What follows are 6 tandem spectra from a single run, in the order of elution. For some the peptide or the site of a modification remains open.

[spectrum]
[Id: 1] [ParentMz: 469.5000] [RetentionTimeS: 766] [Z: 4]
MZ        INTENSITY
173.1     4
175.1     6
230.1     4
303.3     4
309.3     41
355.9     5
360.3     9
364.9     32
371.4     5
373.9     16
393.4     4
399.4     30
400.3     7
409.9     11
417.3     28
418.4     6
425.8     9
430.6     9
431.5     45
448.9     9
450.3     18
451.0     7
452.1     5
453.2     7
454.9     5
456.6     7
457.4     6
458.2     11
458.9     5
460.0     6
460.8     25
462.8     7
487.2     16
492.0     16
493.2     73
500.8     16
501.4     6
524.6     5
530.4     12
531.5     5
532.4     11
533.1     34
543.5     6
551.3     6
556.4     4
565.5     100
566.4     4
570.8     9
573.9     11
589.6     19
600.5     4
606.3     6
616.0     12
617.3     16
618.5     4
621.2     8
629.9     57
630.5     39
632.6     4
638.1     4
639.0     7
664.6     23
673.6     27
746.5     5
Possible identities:
* RLEGRGTETEESINKR, probability 0.99
Formula: C75H131N27O29
Share of listed intensity explained: 55%
Organism: Saccharomyces cerevisiae
Assignments: {"b10++": 565.5, "y13+++": 493.2, "b11++": 629.9, "y5++": 309.3, "b3": 399.4, "y3": 417.3, "b12++": 673.6, "b12-H2O++": 664.6, "b8++": 450.3, "b9-H2O++": 492.0, "y6++": 373.9, "y5": 617.3, "b13+++ or y13-H2O+++": 487.2, "b9++": 500.8, "y4": 530.4, "y15+++": 573.9, "y3 isotope": 418.4, "y1": 175.1, "y6": 746.5, "y4 isotope": 531.5, "y5 isotope": 618.5, "y11++": 632.6, "y2": 303.3}

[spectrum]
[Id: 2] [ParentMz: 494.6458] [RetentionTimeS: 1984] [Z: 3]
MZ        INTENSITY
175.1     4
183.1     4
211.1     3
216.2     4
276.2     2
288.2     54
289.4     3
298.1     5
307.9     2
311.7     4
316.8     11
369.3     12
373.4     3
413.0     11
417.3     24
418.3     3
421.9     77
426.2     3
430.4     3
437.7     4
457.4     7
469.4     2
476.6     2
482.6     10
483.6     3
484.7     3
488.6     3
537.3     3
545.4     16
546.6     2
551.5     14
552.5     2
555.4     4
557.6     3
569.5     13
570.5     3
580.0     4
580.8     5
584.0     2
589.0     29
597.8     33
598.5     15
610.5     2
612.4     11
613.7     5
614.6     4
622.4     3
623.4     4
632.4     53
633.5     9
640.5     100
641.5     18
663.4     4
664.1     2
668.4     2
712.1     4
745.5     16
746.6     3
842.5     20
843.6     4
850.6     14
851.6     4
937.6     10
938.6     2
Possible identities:
* RVLLSAPLSKELR, probability 0.99
Formula: C66H120N20O18
Share of listed intensity explained: 81%
Assignments: {"b6": 640.5, "y7++": 421.9, "y2": 288.2, "y5": 632.4, "b11++": 597.8, "b11-H2O++": 589.0, "y3": 417.3, "y7": 842.5, "b6 isotope": 641.5, "y4": 545.4, "y6": 745.5, "b8": 850.6, "b5-H2O": 551.5, "b5": 569.5, "b3 or b7++": 369.3, "y7-H2O++": 413.0, "y5++": 316.8, "b9": 937.6, "y5 isotope": 633.5, "y8++": 457.4, "b8 isotope": 851.6, "y7 isotope": 843.6, "y1": 175.1, "y6 isotope": 746.6, "b5 isotope": 570.5, "y10++": 557.6, "y6++": 373.4, "y3 isotope": 418.3, "y4 isotope": 546.6, "b9 isotope": 938.6, "b9++": 469.4, "b5-H2O isotope": 552.5}

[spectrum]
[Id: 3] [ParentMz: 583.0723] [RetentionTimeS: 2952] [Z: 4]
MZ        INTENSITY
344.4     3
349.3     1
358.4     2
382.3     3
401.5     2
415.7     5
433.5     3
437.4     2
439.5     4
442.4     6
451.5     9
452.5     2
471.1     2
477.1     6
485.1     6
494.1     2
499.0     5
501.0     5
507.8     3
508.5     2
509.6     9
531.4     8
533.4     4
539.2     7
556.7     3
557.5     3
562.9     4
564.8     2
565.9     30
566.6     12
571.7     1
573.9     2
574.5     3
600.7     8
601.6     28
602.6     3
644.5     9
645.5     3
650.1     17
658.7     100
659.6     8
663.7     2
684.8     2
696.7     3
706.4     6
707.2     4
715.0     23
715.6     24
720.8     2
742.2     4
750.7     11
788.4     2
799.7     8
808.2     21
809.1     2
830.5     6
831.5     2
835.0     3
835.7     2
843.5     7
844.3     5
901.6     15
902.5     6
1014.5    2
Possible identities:
* TRSSVLADALNAINNAEKTGKR, probability 0.90
Formula: C96H169N33O34
Share of listed intensity explained: 59%
Assignments: {"y12++": 658.7, "y10++": 565.9, "y11++": 601.6, "y13++": 715.0, "y15++": 808.2, "b9": 901.6, "y14++": 750.7, "b9++": 451.5, "y9++": 509.6, "b6": 644.5, "b12++ or y17+++": 600.7, "b5": 531.4, "y16++": 843.5, "b8": 830.5, "b9 isotope": 902.5, "b6 isotope": 645.5, "b8 isotope": 831.5}

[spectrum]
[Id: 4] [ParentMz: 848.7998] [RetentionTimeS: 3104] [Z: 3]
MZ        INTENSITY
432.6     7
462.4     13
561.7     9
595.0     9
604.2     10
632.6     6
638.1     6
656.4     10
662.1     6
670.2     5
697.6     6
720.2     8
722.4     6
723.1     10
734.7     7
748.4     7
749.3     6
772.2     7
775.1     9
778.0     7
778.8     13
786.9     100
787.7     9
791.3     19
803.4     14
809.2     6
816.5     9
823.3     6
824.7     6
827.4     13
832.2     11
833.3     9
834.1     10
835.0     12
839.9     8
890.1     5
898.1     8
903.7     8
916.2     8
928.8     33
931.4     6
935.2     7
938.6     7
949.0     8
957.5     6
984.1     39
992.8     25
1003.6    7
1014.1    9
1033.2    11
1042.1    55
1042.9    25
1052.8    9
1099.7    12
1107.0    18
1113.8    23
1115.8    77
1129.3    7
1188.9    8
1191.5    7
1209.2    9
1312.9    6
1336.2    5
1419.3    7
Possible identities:
* SVKFVQGLLQNAAANAEAKGLDATK, probability 0.90
Formula: C111H186N32O36
Share of listed intensity explained: 49%
Assignments: {"y16++ or y23+++": 786.9, "y22++": 1115.8, "y21++": 1042.1, "y19++": 928.8, "y20++": 992.8, "b22++": 1113.8, "y8": 803.4, "b4": 462.4, "y11-H2O": 1099.7, "y21-H2O++": 1033.2, "y15++": 723.1, "y6": 604.2, "y12++": 595.0, "b18-H2O++": 898.1, "y10": 1003.6, "y16-H2O++": 778.0}

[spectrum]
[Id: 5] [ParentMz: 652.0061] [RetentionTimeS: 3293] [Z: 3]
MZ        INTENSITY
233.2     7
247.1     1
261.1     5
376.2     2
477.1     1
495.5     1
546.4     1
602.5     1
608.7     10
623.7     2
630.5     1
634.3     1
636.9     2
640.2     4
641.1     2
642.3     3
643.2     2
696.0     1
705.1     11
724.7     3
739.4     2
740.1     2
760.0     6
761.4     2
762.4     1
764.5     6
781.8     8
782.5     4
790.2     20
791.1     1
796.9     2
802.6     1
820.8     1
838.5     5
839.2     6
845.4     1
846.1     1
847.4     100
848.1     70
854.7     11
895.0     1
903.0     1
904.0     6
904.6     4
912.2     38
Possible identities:
* FLDGIYVSHKGFITEDL, probability 0.99
Formula: C92H136N20O27
Share of listed intensity explained: 59%
Organism: Saccharomyces cerevisiae
Assignments: {"y15++": 847.4, "b16++": 912.2, "y14++ or b14++": 790.2, "b15++": 854.7, "y12++": 705.1, "b16+++": 608.7, "a2": 233.2, "y16++": 904.0, "b2": 261.1, "y15-H2O++": 838.5, "b13++": 739.4}

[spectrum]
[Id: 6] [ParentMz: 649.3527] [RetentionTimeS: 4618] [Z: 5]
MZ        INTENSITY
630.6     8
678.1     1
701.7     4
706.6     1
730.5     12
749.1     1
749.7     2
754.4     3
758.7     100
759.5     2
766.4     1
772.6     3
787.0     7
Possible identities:
* VLLDSKDVQQIDYKLESFQAVYNKLTGK, probability 0.60
Assignments: {"y16+++": 630.6, "b7-NH3": 754.4}

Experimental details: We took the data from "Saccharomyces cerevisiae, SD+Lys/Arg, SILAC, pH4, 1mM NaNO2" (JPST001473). The material is from Saccharomyces cerevisiae. Light (control) and heavy Arg/Lys (nitrite-treated) whole-cell protein mixed equally, non-reducing SDS-PAGE, gel slices reduced, alkylated, trypsin-digested; nano-LC C18 gradient on LTQ-Orbitrap XL, top-3 CID MS/MS. Sample details: material: whole cells; medium: SD medium pH 4.0 with arginine and lysine; time: 1 h; extract: SDS-PAGE gel slice, trypsin digest; silac mix: light untreated control and heavy 1 mM NaNO2. The proteins had been digested by trypsin. The peptide ions were fragmented by CID. Low-resolution MS/MS; allow 0.5 m/z on fragment masses.